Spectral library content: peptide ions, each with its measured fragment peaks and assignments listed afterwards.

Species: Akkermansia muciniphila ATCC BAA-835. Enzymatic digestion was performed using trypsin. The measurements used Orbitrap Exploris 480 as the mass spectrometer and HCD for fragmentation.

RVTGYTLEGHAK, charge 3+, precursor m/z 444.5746
102.055 155 imm E
104.053 60
110.071 160 imm H
129.102 271 y1-H2O
130.086 67 y1-NH3
136.075 682 imm Y
147.113 127 y1
173.128 158
175.118 83
187.144 190 int TL-CO
195.087 96 int GH
209.104 56 int HA
215.139 83 int TL
218.150 128 y2
243.109 50
260.196 92
262.133 77 y5-H2O 2+
266.125 64 int GHA
267.655 73
275.163 51
306.120 69 int EGH-H2O
316.681 60
324.130 172 int EGH
327.681 84 y6 2+
330.674 104 b6-H2O 2+
338.181 86 y3-NH3
339.682 78 b6 2+
344.192 274
355.207 130 y3
370.219 55
373.221 230
377.195 59
385.220 52
386.252 59 a4
395.165 162 int EGHA
412.230 458 y4
414.246 856 b4
438.569 135 p-H2O 3+
462.264 53
480.258 61
508.250 82
513.352 74
514.355 87
523.262 253 y5-H2O
527.280 82
534.303 179
541.272 999 y5
549.313 404 a5
577.308 959 b5
590.329 55
610.332 104
624.332 86
634.332 182
646.321 148
650.360 203 a6
654.356 551 y6
660.345 369 b6-H2O
661.361 109
678.356 654 b6
687.379 193
721.386 66
755.401 245 y7
763.444 50 a7
791.443 87 b7
Certainty: 0.99

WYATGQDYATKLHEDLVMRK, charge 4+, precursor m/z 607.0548
101.071 166 imm Q
110.071 149 imm H
120.081 122
129.102 362 y1-H2O
130.065 184
132.081 221
136.076 770 imm Y
145.097 190 int AT-CO
159.092 999 imm W
170.060 579
173.092 208 int AT
173.129 224
185.164 151 int LV-CO
186.088 115 int GQ
207.113 231 int YA-CO
213.160 152 int LV
235.107 187 int YA
250.123 164
277.132 111
305.128 487
322.155 875 a2
333.124 165
350.148 208 b2
376.166 129
434.252 121 y3
501.290 310
514.270 212 y8 2+
533.323 223 y4
546.232 128
564.334 120
572.303 130
598.781 112
602.800 156 p-NH3 4+
603.047 163 p-NH3 4+ isotope
610.314 114
610.647 171
634.863 132 y10 2+
635.337 243
645.370 187
646.407 235 y5
663.010 116
663.339 207
669.012 408 y17 3+
681.341 108
685.386 662 y11 2+
692.694 295 y18 3+
720.903 718 y12 2+
747.045 142 y19 3+
761.439 292 y6
802.434 554 y13 2+
805.310 134 b7-NH3
818.847 196
859.950 778 y14 2+
888.487 205
890.476 311 y7
915.467 112 y15-NH3 2+
923.981 117 y15 2+
943.979 147 y16-NH3 2+
952.488 594 y16 2+
1001.579 231
1003.012 293 y17 2+
1012.542 297
1027.535 364 y8
1140.615 207 y9
Certainty: 0.99

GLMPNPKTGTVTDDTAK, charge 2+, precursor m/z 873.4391
104.053 348 imm M
129.102 214 y1-H2O
130.086 50 y1-NH3
143.118 83 a2
147.113 158 y1
171.113 98 b2
175.119 59
184.109 69 int PN-CO
212.103 364 int PN
218.149 155 y2
226.154 166 int PK
257.132 73
302.153 51 b3
319.198 184 y3
372.224 51
374.211 53
434.225 151 y4
549.252 71 y5
605.294 47
617.319 348 y12 2+
645.182 95
650.298 113 y6
654.824 95
674.342 82 y13 2+
701.431 231
713.861 90 y14-H2O 2+
714.355 192
722.867 999 y14 2+
744.398 49
749.367 47 y7
779.878 54 y15-NH3 2+
788.389 287 y15 2+
825.439 53
825.774 55
829.456 73
831.443 46
839.441 50 b8
851.420 64
855.437 86
855.924 56
856.447 150
857.427 56
862.463 46
862.799 75
864.432 131 p-H2O 2+
864.939 211 p-H2O 2+ isotope
868.144 174
868.471 329
868.797 240
900.492 43
907.436 187 y9
915.462 61
1008.484 279 y10
1014.580 253
1083.113 66
1101.609 97
1136.590 49 y11
1182.660 46
1233.629 481 y12
1312.659 52 b13
1347.701 63
1427.719 95
1428.688 74
1444.731 283 y14
Certainty: 0.99

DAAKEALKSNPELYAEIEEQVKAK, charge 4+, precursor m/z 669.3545
102.055 174 imm E
120.081 713
129.102 422 y1-H2O
136.076 159 imm Y
147.113 59 y1
157.133 61
159.077 52 a2
185.128 65
187.071 66 b2
215.138 62
218.150 54 y2
233.165 628
243.134 84
261.160 208
274.187 66
346.245 75 y3
407.226 45 y7-H2O 2+
416.227 45
445.314 63 y4
472.774 48 y8 2+
573.383 62
583.282 50
586.280 51 b6
627.819 90 b12 2+
654.328 54
676.375 50
684.362 168 b13 2+
699.368 116 b7
702.414 172 y6
703.438 44
707.940 50
711.341 158
764.957 68
765.893 108 b14 2+
782.377 91
799.462 77
799.949 110
801.412 110 b15 2+
807.974 125
808.474 296
813.448 65 y7-H2O
823.937 102 y14 2+
831.457 281 y7
855.457 51
863.499 55
863.992 235
865.935 186 b16 2+
872.501 293
872.997 999
883.428 138
911.490 54
929.048 51
929.539 287
944.542 103 y8
957.555 150
958.554 266
1010.569 50
1073.582 57 y9
1086.648 78
1144.621 51 y10
1145.609 46
1199.738 51
1200.741 56
1352.670 47
Certainty: 0.99